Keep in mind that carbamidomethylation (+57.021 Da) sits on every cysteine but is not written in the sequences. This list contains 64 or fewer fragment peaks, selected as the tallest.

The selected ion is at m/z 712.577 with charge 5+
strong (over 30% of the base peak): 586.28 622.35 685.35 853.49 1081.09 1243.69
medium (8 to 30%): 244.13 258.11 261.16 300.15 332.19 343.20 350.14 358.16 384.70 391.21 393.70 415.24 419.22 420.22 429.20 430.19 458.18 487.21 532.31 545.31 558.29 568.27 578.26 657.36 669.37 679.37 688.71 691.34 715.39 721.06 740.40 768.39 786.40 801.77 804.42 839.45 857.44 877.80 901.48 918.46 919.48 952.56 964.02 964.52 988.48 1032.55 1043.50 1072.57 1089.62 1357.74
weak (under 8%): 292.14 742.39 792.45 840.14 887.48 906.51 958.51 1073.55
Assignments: 586.28: b6; 622.35: y13++; 685.35: b7; 1081.09: y21++; 853.49: y9; 1243.69: y13; 768.39: b8-H2O; 721.06: y21+++; 952.56: y10; 419.22: y5; 740.40: y8; 679.37: y14++; 857.44: b9; 786.40: b8; 384.70: b8-H2O++; 964.52: y19++ M+1; 1043.50: b11; 669.37: y7; 691.34: b14-NH3++; 358.16: int DIE; 487.21: b5; 545.31: y11++; 393.70: b8++; 429.20: int ADIE; 532.31: y6; 578.26: int PHDVE; 558.29: a6; 258.11: int AAD; 964.02: y19++; 988.48: b19++; 420.22: b9-H2O++; 350.14: int PHD; 244.13: b2; 568.27: b6-H2O; 261.16: y3; 430.19: b4; 1032.55: y20++; 901.48: y26+++; 332.19: y4; 657.36: a7; 1357.74: y14; 877.80: y25+++; 688.71: y20+++; 839.45: y24+++; 801.77: y23+++; 415.24: y13+++; 1089.62: y11; 391.21: int PGHV; 292.14: int PGH; 906.51: y18++; 792.45: y16++
Peptide matches:
1. KDGEGVVTAADIELPHDVEIINPGHVIAHLSAGGK - 0.99
Modified residues: none | Chemical formula: C156H252N44O51 | Calculated mass: 3557.8478 Da | Matched intensity: 90% | Source protein: DNA-directed RNA polymerase subunit alpha (rpoA, Q1LI63) | Position in protein: 101-135 | Stretches of unproven order: K1-D2, G3-E4, E13-L14, V18-E19, P23-G24, G33-K35

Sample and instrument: The sample is from Cupriavidus metallidurans CH34. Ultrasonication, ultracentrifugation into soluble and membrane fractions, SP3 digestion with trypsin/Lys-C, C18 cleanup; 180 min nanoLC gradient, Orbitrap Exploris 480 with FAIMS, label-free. Sample conditions: medium: Tris-buffered mineral salt medium with sodium gluconate. Proteolysis was carried out with trypsin. Instrument and fragmentation method: Orbitrap Exploris 480, HCD.